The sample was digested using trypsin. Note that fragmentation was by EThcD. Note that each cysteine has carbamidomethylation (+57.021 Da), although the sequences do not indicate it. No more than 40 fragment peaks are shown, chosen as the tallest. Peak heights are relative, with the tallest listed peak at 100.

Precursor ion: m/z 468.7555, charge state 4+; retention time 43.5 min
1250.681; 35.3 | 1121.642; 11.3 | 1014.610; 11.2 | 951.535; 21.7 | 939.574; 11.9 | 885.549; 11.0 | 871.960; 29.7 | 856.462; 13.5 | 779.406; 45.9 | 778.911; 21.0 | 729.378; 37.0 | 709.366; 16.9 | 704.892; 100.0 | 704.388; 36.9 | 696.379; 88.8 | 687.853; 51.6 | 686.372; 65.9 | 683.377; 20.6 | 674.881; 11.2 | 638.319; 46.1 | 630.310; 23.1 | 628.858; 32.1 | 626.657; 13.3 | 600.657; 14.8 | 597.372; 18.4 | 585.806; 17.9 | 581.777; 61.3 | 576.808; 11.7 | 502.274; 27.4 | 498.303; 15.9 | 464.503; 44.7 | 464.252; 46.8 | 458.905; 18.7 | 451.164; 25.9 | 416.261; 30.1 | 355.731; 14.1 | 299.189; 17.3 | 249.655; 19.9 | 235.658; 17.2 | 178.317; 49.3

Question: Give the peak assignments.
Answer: 686.37 is c13^2+, 581.78 is y11^2+, 687.85 is y13^2+, 464.25 is prec-H2O^4+, 638.32 is y12^2+, 779.41 is c15^2+, 464.50 is prec-H2O^4+ isotope, 729.38 is z14^2+, 628.86 is c12^2+, 416.26 is c4, 871.96 is c17^2+, 502.27 is z5, 630.31 is z12^2+, 778.91 is z15^2+, 249.66 is b5^2+, 458.91 is y13^3+, 597.37 is b6, 299.19 is b6^2+, 498.30 is b5, 355.73 is b7^2+, 885.55 is c9

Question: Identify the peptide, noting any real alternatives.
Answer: GKNVVVLGTQWGDEGKGK, very strong, 99%

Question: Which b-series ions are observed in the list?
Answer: b5, b6 and b7.

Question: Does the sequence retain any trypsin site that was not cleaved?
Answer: It contains 2, located after K2 and K16.

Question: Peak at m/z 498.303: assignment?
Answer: m/z 498.303 corresponds to b5, i.e. the first 5 residues (GKNVV), charge 1+.

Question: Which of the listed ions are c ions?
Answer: c4, c9, c12, c13, c15 and c17.